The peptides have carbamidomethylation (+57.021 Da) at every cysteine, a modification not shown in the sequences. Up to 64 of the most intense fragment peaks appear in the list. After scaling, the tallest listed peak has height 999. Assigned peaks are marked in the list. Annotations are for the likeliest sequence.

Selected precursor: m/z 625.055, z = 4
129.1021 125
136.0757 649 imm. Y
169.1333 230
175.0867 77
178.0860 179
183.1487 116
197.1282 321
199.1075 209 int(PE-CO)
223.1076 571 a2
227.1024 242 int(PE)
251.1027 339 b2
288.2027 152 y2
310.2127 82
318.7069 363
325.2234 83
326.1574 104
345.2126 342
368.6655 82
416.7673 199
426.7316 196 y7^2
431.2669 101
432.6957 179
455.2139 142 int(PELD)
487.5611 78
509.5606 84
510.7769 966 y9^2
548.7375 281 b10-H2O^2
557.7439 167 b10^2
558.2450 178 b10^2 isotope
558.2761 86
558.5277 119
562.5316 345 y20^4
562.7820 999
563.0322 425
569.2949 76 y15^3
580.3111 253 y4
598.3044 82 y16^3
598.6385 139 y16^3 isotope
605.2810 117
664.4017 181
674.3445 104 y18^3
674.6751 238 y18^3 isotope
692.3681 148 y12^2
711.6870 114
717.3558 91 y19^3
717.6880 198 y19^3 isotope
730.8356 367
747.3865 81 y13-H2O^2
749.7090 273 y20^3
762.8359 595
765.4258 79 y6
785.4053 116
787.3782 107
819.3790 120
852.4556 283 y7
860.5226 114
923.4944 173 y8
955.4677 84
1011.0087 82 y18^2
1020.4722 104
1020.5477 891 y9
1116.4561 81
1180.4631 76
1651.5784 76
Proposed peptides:
#1 YSPELDSHGQYSLPASGKYELR [99%]
Mods: none | Molecular formula: C111H165N29O37 | Intensity explained: 54% | Cleavages seen: 12 of 21 | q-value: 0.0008 | Species: Escherichia coli | Precursor neutral mass: 2496.191 Da | Residues whose order the peaks leave open: Y1-S2, L5-D6, H8-Q10, Y11-L13, G17-K18, Y19-E20, L21-R22

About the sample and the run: The sample is from Escherichia coli. Sample details: run type: fraction series; strain: K12; material: cells; treatment: photo-leucine labelling and in-cell UV crosslinking; dose: 0.75 mM photo-leucine; time: 22 h growth; medium: M9 minimal medium with 0.2% glucose; extract: membrane fraction, crosslinked peptides enriched by SCX and SEC; fraction: SCX20_SEC6. Digest: trypsin. Acquisition was done on Orbitrap Fusion Lumos.